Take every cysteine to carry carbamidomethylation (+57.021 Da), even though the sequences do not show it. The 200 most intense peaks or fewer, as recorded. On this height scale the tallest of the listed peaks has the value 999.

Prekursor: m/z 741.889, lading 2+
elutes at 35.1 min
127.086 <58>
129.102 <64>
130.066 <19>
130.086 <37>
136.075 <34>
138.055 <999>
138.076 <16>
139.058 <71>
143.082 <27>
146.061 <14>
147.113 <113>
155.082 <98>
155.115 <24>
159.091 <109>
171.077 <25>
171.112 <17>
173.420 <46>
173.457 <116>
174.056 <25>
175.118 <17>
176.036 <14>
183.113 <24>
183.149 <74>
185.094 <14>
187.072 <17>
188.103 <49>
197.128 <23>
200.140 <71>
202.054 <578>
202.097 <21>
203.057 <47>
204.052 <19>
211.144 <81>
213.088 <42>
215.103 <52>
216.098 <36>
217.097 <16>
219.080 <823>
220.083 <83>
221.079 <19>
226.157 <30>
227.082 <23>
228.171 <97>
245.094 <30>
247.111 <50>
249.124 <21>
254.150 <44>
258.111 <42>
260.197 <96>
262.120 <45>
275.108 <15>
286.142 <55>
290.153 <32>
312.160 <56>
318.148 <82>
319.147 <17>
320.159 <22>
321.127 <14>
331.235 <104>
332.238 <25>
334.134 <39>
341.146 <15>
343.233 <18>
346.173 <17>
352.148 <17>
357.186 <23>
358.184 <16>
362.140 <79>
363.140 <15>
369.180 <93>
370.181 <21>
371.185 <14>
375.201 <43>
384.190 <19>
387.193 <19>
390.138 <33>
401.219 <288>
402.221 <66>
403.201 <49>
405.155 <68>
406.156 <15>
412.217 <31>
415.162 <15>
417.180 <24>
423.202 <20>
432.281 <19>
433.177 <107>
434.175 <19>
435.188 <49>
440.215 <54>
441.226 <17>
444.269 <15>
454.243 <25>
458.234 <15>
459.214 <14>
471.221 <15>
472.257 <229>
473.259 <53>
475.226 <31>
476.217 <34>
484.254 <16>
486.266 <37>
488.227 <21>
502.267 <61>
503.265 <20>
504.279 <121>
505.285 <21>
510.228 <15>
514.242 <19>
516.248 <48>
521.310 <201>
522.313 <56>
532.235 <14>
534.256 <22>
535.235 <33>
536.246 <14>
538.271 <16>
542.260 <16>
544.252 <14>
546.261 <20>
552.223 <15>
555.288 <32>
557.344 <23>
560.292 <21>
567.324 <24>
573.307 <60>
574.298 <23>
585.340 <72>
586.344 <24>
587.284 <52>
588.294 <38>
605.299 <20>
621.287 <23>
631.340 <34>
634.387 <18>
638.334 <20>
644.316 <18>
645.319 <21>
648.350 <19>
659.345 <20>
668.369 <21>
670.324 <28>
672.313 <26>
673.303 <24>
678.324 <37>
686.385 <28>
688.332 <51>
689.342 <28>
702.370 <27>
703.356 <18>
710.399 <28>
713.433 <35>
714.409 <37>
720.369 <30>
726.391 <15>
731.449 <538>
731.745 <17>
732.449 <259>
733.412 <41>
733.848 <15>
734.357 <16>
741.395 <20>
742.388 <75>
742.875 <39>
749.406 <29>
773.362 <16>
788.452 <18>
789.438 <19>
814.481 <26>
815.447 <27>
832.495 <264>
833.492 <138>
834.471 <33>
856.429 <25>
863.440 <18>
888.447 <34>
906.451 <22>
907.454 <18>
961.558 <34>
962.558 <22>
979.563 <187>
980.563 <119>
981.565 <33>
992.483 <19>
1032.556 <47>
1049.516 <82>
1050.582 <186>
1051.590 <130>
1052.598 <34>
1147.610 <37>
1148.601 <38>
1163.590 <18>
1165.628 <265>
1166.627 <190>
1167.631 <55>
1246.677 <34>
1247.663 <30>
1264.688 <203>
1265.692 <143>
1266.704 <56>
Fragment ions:
- y1, 147.11
- y2, 260.20
- y3, 331.24
- y4, 521.31
- y5, 634.39
- y6, 731.45
- y7, 832.50
- y8, 979.56
- y10, 1165.63
- y11, 1264.69
- b2, 219.08
- b3, 318.15
- b4, 433.18
- y1-H2O, 129.10
- y1-NH3, 130.09
- y4-NH3, 504.28
- y7-H2O, 814.48
- y8-H2O, 961.56
- y10-H2O, 1147.61
- y10-NH3, 1148.60
- y11-H2O, 1246.68
- y11-NH3, 1247.66
- b2-CH4SO, 155.08
- b3-CH4SO, 254.15
- b4-CH4SO, 369.18
- b4-H2O, 415.16
- b5-CH4SO, 440.22
- b6-CH4SO, 587.28
- b7-CH4SO, 688.33
- a3, 290.15
- int. PI-CO, 183.15
- int. DA, 187.07
- int. PI, 211.14
- int. VD, 215.10
- int. M[Oxidation]V, 247.11
- int. FT, 249.12
- int. W[Trp->Kynurenin]A, 262.12
- int. VDA, 286.14
- int. AFT, 320.16
- int. M[Oxidation]VD, 362.14
- int. IW[Trp->Kynurenin]A, 375.20
- int. PIW[Trp->Kynurenin], 401.22
- int. DAFT, 435.19
- int. PIW[Trp->Kynurenin]A, 472.26
- int. TPIW[Trp->Kynurenin], 502.27
- int. PIW[Trp->Kynurenin]AL, 585.34
- immonium W, 159.09
- b2 isotope, 220.08
- y3 isotope, 332.24
- int. M[Oxidation]VD isotope, 363.14
- b4-CH4SO isotope, 370.18
- int. PIW[Trp->Kynurenin] isotope, 402.22
- int. PIW[Trp->Kynurenin]A isotope, 473.26
- int. TPIW[Trp->Kynurenin] isotope, 503.27
- y4-NH3 isotope, 505.29
- y4 isotope, 522.31
- int. PIW[Trp->Kynurenin]AL isotope, 586.34
- y6 isotope, 732.45
- y7 isotope, 833.49
- y8-H2O isotope, 962.56
- y8 isotope, 980.56
- y8 2nd isotope, 981.57
- y10 isotope, 1166.63
- y10 2nd isotope, 1167.63
- y11 isotope, 1265.69
- y11 2nd isotope, 1266.70
Best candidate: AM[Oxidation]VDAFTPIW[Trp->Kynurenin]ALK [fairly confident]
Elemental formula: C69H107N15O19S
Calculated monoisotopic mass: 1481.7588 Da
Explained intensity: 54%
Bond coverage: 11 of 12
Protein match: Glutamate dehydrogenase (gluD, D5RE87)
Position in protein: 379-391
Neutral mass: 1481.763 Da
Order not shown by the fragments: A1-M2

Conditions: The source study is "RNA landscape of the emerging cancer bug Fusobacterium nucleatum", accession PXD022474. Sampled organism(s): Fusobacterium nucleatum subsp. nucleatum ATCC 23726. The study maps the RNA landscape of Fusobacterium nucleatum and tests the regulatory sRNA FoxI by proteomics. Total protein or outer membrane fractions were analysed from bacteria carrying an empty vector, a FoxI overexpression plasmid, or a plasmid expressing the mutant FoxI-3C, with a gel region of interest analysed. Proteins alkylated, acetone precipitated and trypsin digested; peptides desalted and analysed by nano LC-MS/MS on an Orbitrap Fusion with PicoView ion source. Sample conditions: strain: ATCC 23726. Protein digestion was performed with trypsin. Instrument: Orbitrap Fusion; fragmentation: HCD.